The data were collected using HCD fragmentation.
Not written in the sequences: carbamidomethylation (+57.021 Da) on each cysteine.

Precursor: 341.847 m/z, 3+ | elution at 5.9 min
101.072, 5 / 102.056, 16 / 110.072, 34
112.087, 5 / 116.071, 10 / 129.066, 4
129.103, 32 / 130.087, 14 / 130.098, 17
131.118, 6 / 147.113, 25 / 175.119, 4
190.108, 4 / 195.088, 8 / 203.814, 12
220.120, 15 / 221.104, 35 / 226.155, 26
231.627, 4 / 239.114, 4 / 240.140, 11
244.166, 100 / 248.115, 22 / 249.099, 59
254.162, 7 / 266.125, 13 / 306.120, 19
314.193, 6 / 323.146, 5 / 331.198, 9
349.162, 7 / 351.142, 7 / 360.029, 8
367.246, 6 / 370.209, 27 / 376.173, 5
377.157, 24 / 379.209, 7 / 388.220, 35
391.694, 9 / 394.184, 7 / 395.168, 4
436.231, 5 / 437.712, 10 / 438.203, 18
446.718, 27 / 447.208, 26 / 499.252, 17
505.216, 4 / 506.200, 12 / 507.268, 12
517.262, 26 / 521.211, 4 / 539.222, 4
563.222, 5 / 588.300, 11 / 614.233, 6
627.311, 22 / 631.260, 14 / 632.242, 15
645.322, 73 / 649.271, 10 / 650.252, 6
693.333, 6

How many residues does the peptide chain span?
Its length is 10 residues.

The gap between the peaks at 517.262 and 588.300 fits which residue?
Measured gap 71.038 versus residue mass 71.037: a match to alanine (A).

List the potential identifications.
LQHGAEGSPK - 99%

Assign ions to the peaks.
244.17 (y2), 645.32 (y7), 388.22 (y4), 110.07 (immonium H), 129.10 (y1-H2O), 370.21 (y4-H2O), 446.72 (y9-H2O(2+)), 226.16 (y2-H2O), 447.21 (y9-NH3(2+)), 517.26 (y5), 147.11 (y1), 627.31 (y7-H2O), 499.25 (y5-H2O), 102.06 (immonium E), 130.09 (y1-NH3), 266.13 (internal QH), 507.27 (b5), 588.30 (y6), 391.69 (y8(2+)), 331.20 (y3), 195.09 (internal HG), 379.21 (b3), 394.18 (internal QHGA), 693.33 (b7), 101.07 (immonium Q), 436.23 (b4), 323.15 (internal QHG), 190.11 (b3(2+)), 395.17 (internal HGAE), 129.07 (internal GA)

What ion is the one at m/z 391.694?
You are looking at y8(2+) at m/z 391.694, which corresponds to the last 8 residues (HGAEGSPK), charge 2+.

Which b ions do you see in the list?
b3, b4, b5 and b7.